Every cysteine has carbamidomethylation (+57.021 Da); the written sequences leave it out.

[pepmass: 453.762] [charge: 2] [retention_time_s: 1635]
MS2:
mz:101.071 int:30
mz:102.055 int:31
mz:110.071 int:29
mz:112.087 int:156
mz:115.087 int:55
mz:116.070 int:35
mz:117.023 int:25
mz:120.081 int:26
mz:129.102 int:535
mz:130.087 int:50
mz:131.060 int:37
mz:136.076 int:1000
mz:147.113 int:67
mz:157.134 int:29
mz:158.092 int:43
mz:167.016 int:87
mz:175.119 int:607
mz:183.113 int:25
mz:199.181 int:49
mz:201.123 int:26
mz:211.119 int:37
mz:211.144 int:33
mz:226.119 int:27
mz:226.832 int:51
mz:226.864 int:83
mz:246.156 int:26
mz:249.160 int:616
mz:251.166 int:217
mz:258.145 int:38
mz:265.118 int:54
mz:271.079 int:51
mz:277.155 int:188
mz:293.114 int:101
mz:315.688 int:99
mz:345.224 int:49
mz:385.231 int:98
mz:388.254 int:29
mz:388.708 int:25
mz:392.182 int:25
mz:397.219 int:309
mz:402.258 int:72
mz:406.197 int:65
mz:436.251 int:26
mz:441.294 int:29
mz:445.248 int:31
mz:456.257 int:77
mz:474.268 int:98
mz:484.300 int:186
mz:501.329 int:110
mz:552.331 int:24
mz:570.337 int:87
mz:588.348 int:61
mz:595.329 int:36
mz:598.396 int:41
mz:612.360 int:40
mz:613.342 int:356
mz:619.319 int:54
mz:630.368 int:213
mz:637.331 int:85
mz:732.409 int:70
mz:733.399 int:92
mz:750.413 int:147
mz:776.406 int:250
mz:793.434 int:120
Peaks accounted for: y1 +R 175.119, y3 +AR 402.258, y4 +V 501.329, y4++ 251.166, y5 +E 630.368, y5++ 315.688, y6 +Y 793.434, y6++ 397.219, b2 +LY 277.155, b3 +E 406.197, b6 +VAR 732.409, y1-NH3 158.092, y3-NH3 385.231, y4-NH3 484.300, y5-H2O 612.360, y5-NH3 613.342, y6-NH3 776.406, y6-NH3++ 388.708, a2 249.160, p-NH3++ 445.248, internal YE-CO 265.118, internal YE 293.114, internal YEV 392.182, internal EVAR 456.257, imm(E) 102.055, imm(R-NH3) 112.087, imm(Y) 136.076
Possible peptides:
  LYEVARR - 98%
Elemental formula: C40H67N13O11
Theoretical neutral mass: 905.5083 Da
Explained intensity: 69%
Backbone bonds with an ion: 5 of 6
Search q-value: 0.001
Precursor neutral mass: 905.509 Da

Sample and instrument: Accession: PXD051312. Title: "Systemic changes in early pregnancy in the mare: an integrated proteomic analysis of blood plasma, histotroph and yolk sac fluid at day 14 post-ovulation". The material is from Equus caballus. Sample details: health: non-pregnant; time: day 14 post-ovulation. The peptides result from digestion with trypsin. Spectra were acquired by HCD fragmentation.